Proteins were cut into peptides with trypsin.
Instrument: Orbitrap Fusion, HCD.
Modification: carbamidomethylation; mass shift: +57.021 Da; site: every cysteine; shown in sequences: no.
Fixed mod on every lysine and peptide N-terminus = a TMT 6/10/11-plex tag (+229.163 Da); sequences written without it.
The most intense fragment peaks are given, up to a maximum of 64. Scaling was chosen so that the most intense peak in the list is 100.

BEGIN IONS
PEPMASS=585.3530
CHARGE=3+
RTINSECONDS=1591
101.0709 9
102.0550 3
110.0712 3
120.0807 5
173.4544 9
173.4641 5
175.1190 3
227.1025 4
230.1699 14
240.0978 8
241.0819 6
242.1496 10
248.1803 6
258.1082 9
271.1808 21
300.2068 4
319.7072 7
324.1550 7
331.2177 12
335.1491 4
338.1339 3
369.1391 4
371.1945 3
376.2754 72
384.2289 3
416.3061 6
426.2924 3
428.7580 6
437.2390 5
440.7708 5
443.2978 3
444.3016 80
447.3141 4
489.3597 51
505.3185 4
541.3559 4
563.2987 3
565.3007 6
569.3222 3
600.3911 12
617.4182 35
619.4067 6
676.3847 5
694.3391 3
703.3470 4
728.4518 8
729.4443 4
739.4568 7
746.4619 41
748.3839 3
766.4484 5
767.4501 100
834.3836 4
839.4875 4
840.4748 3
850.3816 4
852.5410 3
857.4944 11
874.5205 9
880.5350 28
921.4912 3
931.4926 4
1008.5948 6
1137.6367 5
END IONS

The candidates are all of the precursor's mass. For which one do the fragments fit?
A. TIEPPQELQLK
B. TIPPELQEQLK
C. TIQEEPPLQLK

Candidate B, TIPPELQEQLK. Totals of matched b and y ions: 7 for A, 12 for B and 6 for C.

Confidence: firm
Matched peaks: {"767.4501": "b5", "444.3016": "b2", "376.2754": "y1", "489.3597": "y2", "746.4619": "y4", "617.4182": "y3", "880.5350": "b6", "230.1699": "whole tag", "600.3911": "y3-17", "331.2177": "b1", "857.4944": "y5-17", "242.1496": "LQ internal", "258.1082": "QE internal", "874.5205": "y5", "101.0709": "Q immonium", "240.0978": "QE-18 internal", "728.4518": "y4-18", "324.1550": "PPE internal", "739.4568": "a5", "416.3061": "a2", "428.7580": "y5-18^2", "1008.5948": "b7", "565.3007": "PPELQ internal", "1137.6367": "b8", "437.2390": "IPPE internal", "541.3559": "b3", "227.1025": "PE internal", "102.0550": "E immonium", "426.2924": "b2-18", "852.5410": "a6", "371.1945": "ELQ internal", "694.3391": "PPELQE internal"}